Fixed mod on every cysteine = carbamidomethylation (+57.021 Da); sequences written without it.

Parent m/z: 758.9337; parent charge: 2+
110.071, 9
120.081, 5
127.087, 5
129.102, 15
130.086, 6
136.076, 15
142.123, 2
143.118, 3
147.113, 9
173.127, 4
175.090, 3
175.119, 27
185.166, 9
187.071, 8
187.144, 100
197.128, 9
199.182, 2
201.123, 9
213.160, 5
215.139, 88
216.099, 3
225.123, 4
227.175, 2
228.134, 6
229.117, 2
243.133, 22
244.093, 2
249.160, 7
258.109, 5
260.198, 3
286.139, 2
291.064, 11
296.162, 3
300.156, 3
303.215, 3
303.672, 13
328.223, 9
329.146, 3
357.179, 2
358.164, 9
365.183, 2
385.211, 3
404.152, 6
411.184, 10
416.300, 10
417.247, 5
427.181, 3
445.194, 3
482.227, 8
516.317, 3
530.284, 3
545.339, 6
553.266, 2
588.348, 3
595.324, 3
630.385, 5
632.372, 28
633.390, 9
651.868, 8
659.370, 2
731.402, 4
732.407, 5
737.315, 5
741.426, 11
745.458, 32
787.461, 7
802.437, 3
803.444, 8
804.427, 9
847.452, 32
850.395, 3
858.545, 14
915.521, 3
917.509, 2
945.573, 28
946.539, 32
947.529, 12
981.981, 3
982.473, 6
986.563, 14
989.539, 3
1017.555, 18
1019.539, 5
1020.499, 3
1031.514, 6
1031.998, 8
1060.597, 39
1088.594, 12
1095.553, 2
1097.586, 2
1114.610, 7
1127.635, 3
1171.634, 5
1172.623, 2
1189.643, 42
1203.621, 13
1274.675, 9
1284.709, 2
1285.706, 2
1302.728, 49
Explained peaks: 175.119 is y1, 303.215 is y2, 416.300 is y3, 545.339 is y4, 632.372 is y5, 745.458 is y6, 858.545 is y7, 945.573 is y8, 1060.597 is y9, 1189.643 is y10, 595.324 is y10 2+, 1302.728 is y11, 651.868 is y11 2+, 215.139 is b2, 328.223 is b3, 1171.634 is y10-H2O, 1172.623 is y10-NH3, 1284.709 is y11-H2O, 1285.706 is y11-NH3, 197.128 is b2-H2O, 187.144 is a2, 173.127 is int(SL-CO), 199.182 is int(IL-CO), 201.123 is int(SL), 227.175 is int(IL), 358.164 is int(LED), 445.194 is int(LEDS)
Peptide call: TILEDSLISEIKR (prob. 99%)
Mods: none
Formula: C66H117N17O23
Theoretical neutral mass: 1515.8508 Da
Precursor neutral mass: 1515.853 Da
Residues the ladder does not order: T1-I2
Apparently also in the isolation window: ELADAAVSTIEIER (2+), giving 243.133 is b2, 417.247 is y3, 659.370 is y5, 847.452 is y7, 1017.555 is y9, 1088.594 is y10, 1203.621 is y11

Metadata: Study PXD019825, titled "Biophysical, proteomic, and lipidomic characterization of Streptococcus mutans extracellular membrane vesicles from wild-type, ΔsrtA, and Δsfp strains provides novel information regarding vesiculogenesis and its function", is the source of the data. The biological source of the sample is Streptococcus mutans serotype C. Experimental condition: material: cytoplasmic membrane; medium: Terleckyj defined medium; genotype: wild type. Proteolytic enzyme: trypsin. MS/MS acquired on Q Exactive HF.